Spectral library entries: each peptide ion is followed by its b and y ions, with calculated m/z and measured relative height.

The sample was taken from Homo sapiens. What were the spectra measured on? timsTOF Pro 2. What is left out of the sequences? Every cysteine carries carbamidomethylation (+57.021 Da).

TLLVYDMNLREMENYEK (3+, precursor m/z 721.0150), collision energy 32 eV
215.139 45 b2
277.134 53 y4++
328.223 64 b3
427.292 68 b4
553.262 9 y4
606.290 43 y9++
682.304 21 y5
728.832 51 y11++
786.345 41 y12++
867.877 91 y13++
917.411 71 y14++
950.465 55 b8
973.953 100 y15++

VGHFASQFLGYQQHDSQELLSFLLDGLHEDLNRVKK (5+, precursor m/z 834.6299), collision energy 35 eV
437.714 40 b8++
441.224 41 b4
494.256 62 b9++
501.291 62 y8++
522.767 24 b10++
604.298 32 b11++
654.873 55 y11++
712.386 65 y12++
727.352 33 b7
768.928 53 y13++
800.886 61 b14++
825.470 46 y14++
872.531 41 y7
874.421 37 b8
899.005 35 y15++
901.916 58 b16++
942.521 100 y16++
965.945 33 b17++
987.505 30 b9
999.063 67 y17++
1001.574 33 y8
1030.466 61 b18++
1044.526 32 b10
1055.605 50 y18++
1087.009 47 b19++
1120.126 36 y19++
1138.633 22 y9
1143.551 42 b20++
1187.067 58 b21++
1207.589 12 b11
1227.671 26 y21++
1285.185 24 y22++
1317.143 33 b23++

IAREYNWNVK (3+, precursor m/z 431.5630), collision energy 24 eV
246.181 52 y2
341.230 33 b3
360.224 66 y3
546.303 53 y4
554.780 48 y8++
590.299 100 y9++
633.336 36 b5
660.346 44 y5
747.378 44 b6
1047.501 33 b8

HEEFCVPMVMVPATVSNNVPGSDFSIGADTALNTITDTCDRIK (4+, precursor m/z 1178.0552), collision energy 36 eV
630.764 65 b10++
680.298 100 b11++
802.319 54 b6
864.401 27 b15++
907.917 4 b16++
932.957 48 y17++
989.499 43 y18++
1021.960 43 b18++
1071.495 92 b19++
1129.480 36 b9
1164.063 20 y21++
1207.579 73 y22++
1260.521 38 b10
1284.616 45 y24++
1334.150 37 y25++
1359.589 26 b11
1448.193 43 y27++
1449.737 35 y12
1491.709 36 y28++
1675.812 33 y32++

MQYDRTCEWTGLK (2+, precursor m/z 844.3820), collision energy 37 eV
418.266 81 y4
604.345 25 y5
893.419 78 y7
1084.419 94 b8
1265.594 8 y10
1270.498 45 b9
1371.546 100 b10
1428.567 60 b11

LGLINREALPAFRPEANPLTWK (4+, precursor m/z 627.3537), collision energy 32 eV
434.240 79 y3
547.324 89 y4
679.864 96 y11++
715.383 81 y12++
758.420 19 y6
763.909 95 y13++
796.468 100 b7
867.505 64 b8
980.542 65 b18++
980.589 90 b9
1037.084 84 b19++

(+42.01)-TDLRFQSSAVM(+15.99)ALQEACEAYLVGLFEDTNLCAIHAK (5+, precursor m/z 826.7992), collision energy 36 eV
355.209 13 y3
468.293 13 y4
528.278 9 b4
539.330 14 y5
571.785 21 y10++
636.306 19 y11++
699.361 12 y6
709.840 19 y12++
766.382 18 y13++
794.893 38 y14++
803.405 14 b6
812.445 5 y7
844.427 100 y15++
890.437 7 b7
900.969 23 y16++
903.938 4 b16++
926.488 8 y8
982.501 19 y17++
983.953 2 b17++
1018.020 18 y18++
1027.535 8 y9
1082.541 11 y19++
1142.562 17 y10
1162.556 12 y20++
1271.601 7 b22++
1271.605 3 y11
1418.673 1 y12
1418.686 8 y25++
1531.757 4 y13
1687.847 5 y15

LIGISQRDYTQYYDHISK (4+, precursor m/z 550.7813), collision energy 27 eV
227.175 78 b2
284.197 36 b3
347.229 47 y3
381.693 56 y6++
463.224 64 y7++
484.288 100 y4
527.254 56 y8++
577.777 62 y9++
599.315 39 y5
659.309 65 y10++
762.378 36 y6
794.873 30 y12++
858.902 48 y13++
902.418 93 y14++
925.441 51 y7
927.444 36 b15++
987.471 30 y16++
1154.548 53 y9